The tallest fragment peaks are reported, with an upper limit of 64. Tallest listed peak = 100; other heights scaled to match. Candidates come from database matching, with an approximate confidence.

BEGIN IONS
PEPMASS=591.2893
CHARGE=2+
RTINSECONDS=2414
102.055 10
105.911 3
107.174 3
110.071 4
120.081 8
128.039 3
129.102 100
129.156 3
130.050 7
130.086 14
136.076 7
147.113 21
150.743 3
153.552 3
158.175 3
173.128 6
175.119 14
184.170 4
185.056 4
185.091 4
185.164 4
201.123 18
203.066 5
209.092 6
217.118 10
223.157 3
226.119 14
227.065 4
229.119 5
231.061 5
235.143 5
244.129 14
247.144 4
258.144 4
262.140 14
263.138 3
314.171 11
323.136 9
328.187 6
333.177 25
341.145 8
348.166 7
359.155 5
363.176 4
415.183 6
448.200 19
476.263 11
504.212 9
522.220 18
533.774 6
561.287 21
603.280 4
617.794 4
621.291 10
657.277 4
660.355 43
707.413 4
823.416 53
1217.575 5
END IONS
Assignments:
mz,ion
147.113,y1
262.140,y2
333.177,y3
448.200,y4
561.287,y5
660.355,y6
823.416,y7
476.263,y8^2
533.774,y9^2
231.061,b2
359.155,b3
522.220,b4
621.291,b5
129.102,y1-18
130.086,y1-17
244.129,y2-18
341.145,b3-18
504.212,b4-18
603.280,b5-18
203.066,a2
201.123,ID-28 internal
229.119,ID internal
235.143,YV-28 internal
263.138,YV internal
328.187,VID internal
415.183,IDAD internal
136.076,Imm-Y
Likeliest peptide: DDKYVIDADK [firm]
PTMs: none
Calculated mass: 1180.5612 Da
Mass error: +2.4 ppm
Share of listed intensity explained: 72%
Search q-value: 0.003
Protein match: Ferredoxin (GXM18_22610, A0ABX6JHA4)
Location: 28-37
Observed mass: 1180.564 Da
Cleavage: one end was not made by the enzyme
Order not fixed by the main ion series: none

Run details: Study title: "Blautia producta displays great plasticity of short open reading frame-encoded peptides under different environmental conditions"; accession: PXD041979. Sample organism: Blautia producta ATCC 27340 = DSM 2950. Recorded for this sample: strain: DSM 2950; genome: CP039126; material: cells; time: exponential phase; medium: YCFA; extract: low-molecular-weight fraction, basic depletion (ACN/TEAB). Digest: trypsin. How were the ions fragmented? By HCD.